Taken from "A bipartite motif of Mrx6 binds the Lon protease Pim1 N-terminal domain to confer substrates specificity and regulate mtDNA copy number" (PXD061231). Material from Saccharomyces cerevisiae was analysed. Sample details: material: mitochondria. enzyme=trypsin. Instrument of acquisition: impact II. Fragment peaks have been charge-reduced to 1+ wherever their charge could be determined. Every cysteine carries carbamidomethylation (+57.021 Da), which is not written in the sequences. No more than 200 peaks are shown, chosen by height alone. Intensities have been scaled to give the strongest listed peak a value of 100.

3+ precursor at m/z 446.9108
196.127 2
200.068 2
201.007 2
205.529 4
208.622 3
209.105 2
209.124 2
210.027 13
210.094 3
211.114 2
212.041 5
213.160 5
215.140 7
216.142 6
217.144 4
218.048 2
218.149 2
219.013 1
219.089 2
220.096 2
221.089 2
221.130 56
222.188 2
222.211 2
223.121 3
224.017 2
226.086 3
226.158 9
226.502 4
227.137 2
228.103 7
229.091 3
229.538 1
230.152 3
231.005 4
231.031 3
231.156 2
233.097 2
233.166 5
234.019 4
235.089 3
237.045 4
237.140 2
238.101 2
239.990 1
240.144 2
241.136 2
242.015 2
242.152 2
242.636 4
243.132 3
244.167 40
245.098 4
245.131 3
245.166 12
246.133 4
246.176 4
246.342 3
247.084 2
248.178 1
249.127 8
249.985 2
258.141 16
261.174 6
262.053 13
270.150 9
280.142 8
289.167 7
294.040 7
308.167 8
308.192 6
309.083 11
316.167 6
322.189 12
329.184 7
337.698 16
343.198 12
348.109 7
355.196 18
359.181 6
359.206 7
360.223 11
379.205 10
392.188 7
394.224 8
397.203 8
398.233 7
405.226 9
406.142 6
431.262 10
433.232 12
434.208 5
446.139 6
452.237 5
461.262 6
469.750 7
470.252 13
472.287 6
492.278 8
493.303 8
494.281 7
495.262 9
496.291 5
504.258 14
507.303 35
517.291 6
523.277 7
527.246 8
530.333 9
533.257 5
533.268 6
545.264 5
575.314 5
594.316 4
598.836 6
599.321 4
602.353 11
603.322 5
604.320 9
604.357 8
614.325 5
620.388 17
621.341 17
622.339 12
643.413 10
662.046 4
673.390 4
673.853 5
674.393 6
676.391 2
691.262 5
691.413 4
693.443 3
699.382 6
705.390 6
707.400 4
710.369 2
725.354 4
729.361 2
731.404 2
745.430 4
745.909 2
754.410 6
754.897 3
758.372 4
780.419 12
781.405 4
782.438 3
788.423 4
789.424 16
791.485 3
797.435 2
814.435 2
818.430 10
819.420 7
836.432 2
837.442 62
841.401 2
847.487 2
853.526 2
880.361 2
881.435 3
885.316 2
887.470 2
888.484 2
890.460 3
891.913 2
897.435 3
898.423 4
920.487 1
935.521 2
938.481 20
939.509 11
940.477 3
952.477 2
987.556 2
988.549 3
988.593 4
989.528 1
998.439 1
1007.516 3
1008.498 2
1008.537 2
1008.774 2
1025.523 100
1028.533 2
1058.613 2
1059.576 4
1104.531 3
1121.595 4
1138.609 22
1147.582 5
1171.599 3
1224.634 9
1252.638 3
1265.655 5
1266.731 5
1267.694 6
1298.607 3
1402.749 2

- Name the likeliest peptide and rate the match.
  - ISLSTGCLGFRK (secure)

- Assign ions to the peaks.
  y4: 507.303
y5: 620.388
y6: 780.419
y7: 837.442
y8: 938.481
y8^2: 469.750
y9: 1025.523
y10: 1138.609
y8-18: 920.487
y9-18: 1007.516
y9-17: 1008.498
y9-18^2: 504.258
y11-18^2: 604.320
internal STGC: 406.142

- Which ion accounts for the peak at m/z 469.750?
  Ion: y8^2. m/z: 469.750. Corresponds to the last 8 residues (TGCLGFRK), charge 2+.

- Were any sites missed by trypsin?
  1, namely after R11.

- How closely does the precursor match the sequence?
  Expected m/z 446.9115; deviation -1.5 ppm.

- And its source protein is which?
  Small ribosomal subunit protein uS11m (MRPS18, P42847), residues 124 to 135.